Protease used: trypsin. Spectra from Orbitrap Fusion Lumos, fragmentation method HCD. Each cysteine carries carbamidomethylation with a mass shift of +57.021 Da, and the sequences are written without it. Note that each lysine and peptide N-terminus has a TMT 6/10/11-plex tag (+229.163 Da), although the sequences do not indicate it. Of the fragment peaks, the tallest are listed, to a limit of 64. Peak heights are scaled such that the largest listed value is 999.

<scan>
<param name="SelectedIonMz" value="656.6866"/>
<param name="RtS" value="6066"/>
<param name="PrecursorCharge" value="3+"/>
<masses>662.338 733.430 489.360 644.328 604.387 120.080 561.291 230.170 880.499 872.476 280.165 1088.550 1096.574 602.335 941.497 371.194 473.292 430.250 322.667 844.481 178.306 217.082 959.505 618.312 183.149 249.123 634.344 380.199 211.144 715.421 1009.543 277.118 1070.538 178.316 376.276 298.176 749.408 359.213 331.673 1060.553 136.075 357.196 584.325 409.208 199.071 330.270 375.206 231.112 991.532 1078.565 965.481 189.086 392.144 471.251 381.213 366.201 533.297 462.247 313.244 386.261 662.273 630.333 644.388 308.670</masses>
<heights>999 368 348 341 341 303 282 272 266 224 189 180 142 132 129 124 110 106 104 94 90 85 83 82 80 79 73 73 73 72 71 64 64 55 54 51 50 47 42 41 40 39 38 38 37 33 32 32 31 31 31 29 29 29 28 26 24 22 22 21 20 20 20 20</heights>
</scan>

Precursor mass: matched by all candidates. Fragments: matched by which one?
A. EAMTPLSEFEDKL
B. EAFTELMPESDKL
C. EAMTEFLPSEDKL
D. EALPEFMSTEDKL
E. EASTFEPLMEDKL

A - EAMTPLSEFEDKL.

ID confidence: very strong, 99%
Ion assignments:
120.080,F immonium
183.149,internal-PL-CO
189.086,internal-SE-CO
199.071,internal-SE-H2O
211.144,internal-PL
217.082,internal-SE
230.170,intact tag
249.123,internal-EF-CO
277.118,internal-EF
280.165,internal-PLS-H2O
298.176,internal-PLS
359.213,b1
392.144,internal-FED
430.250,b2
473.292,internal-DK
489.360,y2
533.297,a3
561.291,b3
584.325,internal-EDK-H2O
602.335,internal-EDK
604.387,y3
634.344,a4
644.328,b4-H2O
662.338,b4
715.421,y4-H2O
733.430,y4
749.408,internal-FEDK
844.481,a6
872.476,b6
880.499,y5
941.497,b7-H2O
959.505,b7
991.532,y6-H2O
1009.543,y6
1060.553,a8
1070.538,b8-H2O
1078.565,y7-H2O
1088.550,b8
1096.574,y7